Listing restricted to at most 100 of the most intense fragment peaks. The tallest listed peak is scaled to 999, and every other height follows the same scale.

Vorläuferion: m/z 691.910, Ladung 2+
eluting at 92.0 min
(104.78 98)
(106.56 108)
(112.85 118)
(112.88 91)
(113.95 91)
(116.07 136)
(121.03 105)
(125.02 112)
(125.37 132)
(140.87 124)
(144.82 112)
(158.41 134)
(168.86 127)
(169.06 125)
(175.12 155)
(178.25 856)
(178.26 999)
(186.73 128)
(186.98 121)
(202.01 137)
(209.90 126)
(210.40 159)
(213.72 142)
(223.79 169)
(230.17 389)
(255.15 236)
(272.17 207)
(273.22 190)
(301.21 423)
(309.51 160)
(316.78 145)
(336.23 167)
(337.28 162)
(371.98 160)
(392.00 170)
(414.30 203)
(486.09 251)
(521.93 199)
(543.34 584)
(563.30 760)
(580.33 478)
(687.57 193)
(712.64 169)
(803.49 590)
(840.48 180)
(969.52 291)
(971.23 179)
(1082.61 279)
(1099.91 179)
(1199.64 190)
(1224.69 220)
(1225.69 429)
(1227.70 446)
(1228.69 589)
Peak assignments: 175.12: y1 | 272.17: y2 | 580.33: y5 | 840.48: y7 | 969.52: y8 | 1082.61: y9 | 301.21: b1 | 414.30: b2 | 543.34: b3 | 803.49: b5 | 255.15: y2-17 | 563.30: y5-17 | 273.22: a1 | 230.17: tag ion
Shortlist:
  [+229.1629]-AIEFLPPNPR (confidence 0.99)
Formula: C62[13C]4H104N15[15N]O16; Theoretical neutral mass: 1381.7921 Da; Share of listed intensity explained: 37%; Bonds covered: 6 of 9; Source protein: Lysine 2,3-aminomutase YodO family protein (Dhaf_1337, B8G275); Location: 2-11; Protein's organism: Desulfitobacterium hafniense; Observed mass: 1381.805 Da

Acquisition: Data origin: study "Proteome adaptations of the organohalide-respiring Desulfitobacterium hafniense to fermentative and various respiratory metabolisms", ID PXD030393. The sample derives from Desulfitobacterium hafniense DCB-2. Conditions of this sample: strain: DCB-2; material: cells; extract: OFF-Gel peptide fraction; fraction: 08. Proteins were subjected to digestion with trypsin. Tandem mass spectra were obtained on Orbitrap Fusion Lumos by means of HCD fragmentation.